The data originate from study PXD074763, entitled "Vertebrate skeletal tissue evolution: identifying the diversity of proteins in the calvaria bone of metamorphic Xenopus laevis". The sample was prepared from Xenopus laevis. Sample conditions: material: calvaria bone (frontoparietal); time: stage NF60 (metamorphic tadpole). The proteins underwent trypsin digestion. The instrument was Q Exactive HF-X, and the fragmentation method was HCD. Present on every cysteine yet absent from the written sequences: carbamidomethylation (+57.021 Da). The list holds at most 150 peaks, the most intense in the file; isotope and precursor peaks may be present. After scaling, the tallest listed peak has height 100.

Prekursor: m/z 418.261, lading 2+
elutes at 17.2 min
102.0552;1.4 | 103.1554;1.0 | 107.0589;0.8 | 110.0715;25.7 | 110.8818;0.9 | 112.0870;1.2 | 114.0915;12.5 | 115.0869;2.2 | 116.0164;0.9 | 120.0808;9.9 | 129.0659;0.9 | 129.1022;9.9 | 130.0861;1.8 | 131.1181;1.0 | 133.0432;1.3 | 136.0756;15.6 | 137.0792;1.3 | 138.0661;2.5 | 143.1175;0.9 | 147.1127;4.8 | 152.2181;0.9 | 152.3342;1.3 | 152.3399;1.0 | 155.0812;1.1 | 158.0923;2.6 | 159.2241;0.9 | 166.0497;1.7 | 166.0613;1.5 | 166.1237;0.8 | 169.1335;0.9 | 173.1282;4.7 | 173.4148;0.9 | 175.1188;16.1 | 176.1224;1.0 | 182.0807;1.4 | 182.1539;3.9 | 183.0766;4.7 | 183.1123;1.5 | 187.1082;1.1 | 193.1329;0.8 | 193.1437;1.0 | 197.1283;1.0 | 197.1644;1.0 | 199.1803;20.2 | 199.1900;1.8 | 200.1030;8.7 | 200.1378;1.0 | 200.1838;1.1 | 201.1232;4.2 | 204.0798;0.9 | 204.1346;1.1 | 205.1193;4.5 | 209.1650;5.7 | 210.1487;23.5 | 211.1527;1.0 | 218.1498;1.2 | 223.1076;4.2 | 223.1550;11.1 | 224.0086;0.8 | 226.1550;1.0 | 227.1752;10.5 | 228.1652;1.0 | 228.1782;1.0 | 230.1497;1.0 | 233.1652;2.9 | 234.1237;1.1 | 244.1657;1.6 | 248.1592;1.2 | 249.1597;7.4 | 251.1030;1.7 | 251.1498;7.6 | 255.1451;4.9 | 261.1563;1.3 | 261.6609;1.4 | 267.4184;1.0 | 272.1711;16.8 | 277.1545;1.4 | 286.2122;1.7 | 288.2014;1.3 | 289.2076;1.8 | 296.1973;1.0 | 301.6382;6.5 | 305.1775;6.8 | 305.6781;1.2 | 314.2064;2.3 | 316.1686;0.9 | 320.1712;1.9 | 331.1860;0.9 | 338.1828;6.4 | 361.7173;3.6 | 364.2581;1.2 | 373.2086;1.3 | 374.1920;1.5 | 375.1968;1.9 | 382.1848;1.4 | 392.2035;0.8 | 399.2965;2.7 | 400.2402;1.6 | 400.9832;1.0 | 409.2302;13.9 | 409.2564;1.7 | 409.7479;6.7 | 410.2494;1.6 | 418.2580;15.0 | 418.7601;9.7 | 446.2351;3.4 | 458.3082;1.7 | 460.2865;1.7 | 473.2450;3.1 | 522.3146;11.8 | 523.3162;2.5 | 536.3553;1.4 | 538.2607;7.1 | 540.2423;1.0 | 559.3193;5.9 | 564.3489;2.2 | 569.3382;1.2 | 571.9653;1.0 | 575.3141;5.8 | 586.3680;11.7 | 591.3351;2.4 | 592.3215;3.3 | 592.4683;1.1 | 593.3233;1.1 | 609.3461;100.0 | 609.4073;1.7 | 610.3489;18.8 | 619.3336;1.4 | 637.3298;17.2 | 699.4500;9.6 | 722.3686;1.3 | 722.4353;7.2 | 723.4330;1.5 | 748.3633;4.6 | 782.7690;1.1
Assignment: ILSHPIR [low]; alternatively LLHVTPR [low]
Ions assigned for the leading candidate: 110.0715: imm H; 112.0870: imm R-NH3; 158.0923: y1-NH3; 173.1282: internal LS-CO; 175.1188: y1; 176.1224: y1 13C; 183.1123: internal LS-H2O; 199.1803: a2; 201.1232: internal LS; 209.1650: b2-H2O; 227.1752: b2; 228.1782: b2 13C; 261.6609: y4(2+); 286.2122: a3; 288.2014: y2; 296.1973: b3-H2O; 305.1775: y5(2+); 305.6781: y5(2+) 13C; 314.2064: b3; 320.1712: internal LSH-H2O; 338.1828: internal LSH; 361.7173: y6(2+); 409.2564: parent-H2O(2+); 409.7479: parent-NH3(2+); 410.2494: parent-NH3(2+) 13C; 418.2580: parent(2+); 418.7601: parent(2+) 13C; 522.3146: y4; 523.3162: y4 13C; 591.3351: y5-H2O; 592.3215: y5-NH3; 593.3233: y5-NH3 13C; 609.3461: y5; 610.3489: y5 13C; 722.4353: y6; 723.4330: y6 13C